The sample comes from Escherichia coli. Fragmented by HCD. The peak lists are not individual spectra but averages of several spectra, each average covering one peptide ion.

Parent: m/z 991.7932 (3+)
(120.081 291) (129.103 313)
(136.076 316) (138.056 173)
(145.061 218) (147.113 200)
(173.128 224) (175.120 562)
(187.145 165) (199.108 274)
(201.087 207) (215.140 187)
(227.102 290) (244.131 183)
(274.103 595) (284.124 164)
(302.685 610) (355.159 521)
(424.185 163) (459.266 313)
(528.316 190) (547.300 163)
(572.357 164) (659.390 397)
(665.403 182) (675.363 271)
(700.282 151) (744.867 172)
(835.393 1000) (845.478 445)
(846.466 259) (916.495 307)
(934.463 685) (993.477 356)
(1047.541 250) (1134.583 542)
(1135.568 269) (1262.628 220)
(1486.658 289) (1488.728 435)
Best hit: SGEVSDISALHYSGYDN(deam)NFAWSIGAGVR 55%; or SGEVSDISALHYSGYDNN(deam)FAWSIGAGVR 35%
These differ only in where the modification sits.
Peak annotations for the leading candidate: 120.08 -> F immonium; 136.08 -> Y immonium; 145.06 -> b2; 175.12 -> y1; 274.10 -> b3; 355.16 -> b4-H2O; 459.27 -> y5; 572.36 -> y6; 659.39 -> y7; 845.48 -> y8; 916.50 -> y9